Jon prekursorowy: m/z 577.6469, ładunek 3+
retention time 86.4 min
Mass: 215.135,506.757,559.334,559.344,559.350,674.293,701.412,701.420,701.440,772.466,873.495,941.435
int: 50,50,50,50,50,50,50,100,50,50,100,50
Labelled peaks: {"y5": 559.344, "y7 +AA": 701.420, "y8 +A": 772.466, "y9 +T": 873.495, "b7": 674.293}
Putative peptide: GTGSELELATAAAGILEK [0.90]
Modified residues: none; Elemental formula: C74H127N19O28; Calculated monoisotopic mass: 1729.9098 Da; Precursor mass error: +5.2 ppm; Bond coverage: 5 of 17; Protein match: transketolase (CHLRE_02g080200v5, A8IAN1); Termini: one end was not made by the enzyme; Residues whose order the peaks leave open: G1-E7, L8-A9, G14-K18

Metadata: In terms of species, the sample is from Chlamydomonas reinhardtii. The peptides come from proteins digested with trypsin. The mass spectrometer used for acquisition was TripleTOF 5600.